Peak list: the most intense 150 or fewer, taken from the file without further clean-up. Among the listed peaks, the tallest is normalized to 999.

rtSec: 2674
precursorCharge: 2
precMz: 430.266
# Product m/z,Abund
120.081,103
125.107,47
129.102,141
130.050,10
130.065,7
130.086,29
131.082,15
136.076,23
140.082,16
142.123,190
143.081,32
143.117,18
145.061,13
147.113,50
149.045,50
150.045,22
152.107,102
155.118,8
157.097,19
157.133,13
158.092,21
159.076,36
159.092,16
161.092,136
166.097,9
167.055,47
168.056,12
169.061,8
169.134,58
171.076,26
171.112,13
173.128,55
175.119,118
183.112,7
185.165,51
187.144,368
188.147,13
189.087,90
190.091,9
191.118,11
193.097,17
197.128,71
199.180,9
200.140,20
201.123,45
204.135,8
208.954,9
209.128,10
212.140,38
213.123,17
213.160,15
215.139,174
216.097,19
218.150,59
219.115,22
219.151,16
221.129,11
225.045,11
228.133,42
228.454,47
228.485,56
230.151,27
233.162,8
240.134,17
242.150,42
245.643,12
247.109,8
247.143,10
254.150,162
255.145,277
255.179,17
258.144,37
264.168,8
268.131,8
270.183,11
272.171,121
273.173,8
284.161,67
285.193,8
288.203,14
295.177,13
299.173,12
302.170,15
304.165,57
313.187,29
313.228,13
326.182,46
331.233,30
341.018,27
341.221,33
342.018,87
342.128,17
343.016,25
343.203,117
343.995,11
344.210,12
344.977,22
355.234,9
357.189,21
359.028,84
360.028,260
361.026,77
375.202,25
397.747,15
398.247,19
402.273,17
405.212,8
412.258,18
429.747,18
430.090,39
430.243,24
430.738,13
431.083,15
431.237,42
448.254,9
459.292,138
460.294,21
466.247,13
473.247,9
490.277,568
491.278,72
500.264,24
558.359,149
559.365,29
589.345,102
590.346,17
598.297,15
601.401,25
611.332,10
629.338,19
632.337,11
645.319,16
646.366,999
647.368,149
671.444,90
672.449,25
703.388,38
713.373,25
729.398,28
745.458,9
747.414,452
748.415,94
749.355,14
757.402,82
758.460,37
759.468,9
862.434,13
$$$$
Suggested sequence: TSLVGALAK (very likely)
Elemental formula: C38H70N10O12 | Monoisotopic mass: 858.5175 Da | Backbone bonds with an ion: 7 of 8 | Taxon: Homo sapiens | Measured neutral mass: 858.517 Da | Residues whose order the peaks leave open: T1-S2
Fragment assignments:
y6	558.359
y1-H2O	129.102
y5	459.292
a2	161.092
b2	189.087
y7	671.444
b3-H2O	284.161
y2	218.150
y1	147.113
y2-NH3	201.123
y3	331.233
y1-NH3	130.086
y6 isotope	559.365
y5(2+)	230.151
b2-H2O	171.076
y7 isotope	672.449
y5 isotope	460.294
y2-H2O	200.140
y4	402.273
y2 isotope	219.151
b3	302.170
b2 isotope	190.091

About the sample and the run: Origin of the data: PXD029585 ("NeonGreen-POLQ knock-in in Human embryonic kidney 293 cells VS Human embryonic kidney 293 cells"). The sample comes from Homo sapiens. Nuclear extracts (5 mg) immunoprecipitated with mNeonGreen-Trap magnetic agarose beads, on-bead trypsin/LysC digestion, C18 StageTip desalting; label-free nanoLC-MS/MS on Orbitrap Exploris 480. Experimental condition: strain: HEK-293T; material: nuclear extract; extract: mNeonGreen-Trap immunoprecipitation. Enzymatic digestion was performed using trypsin. Fragment spectra were generated by HCD and measured on Orbitrap Exploris 480.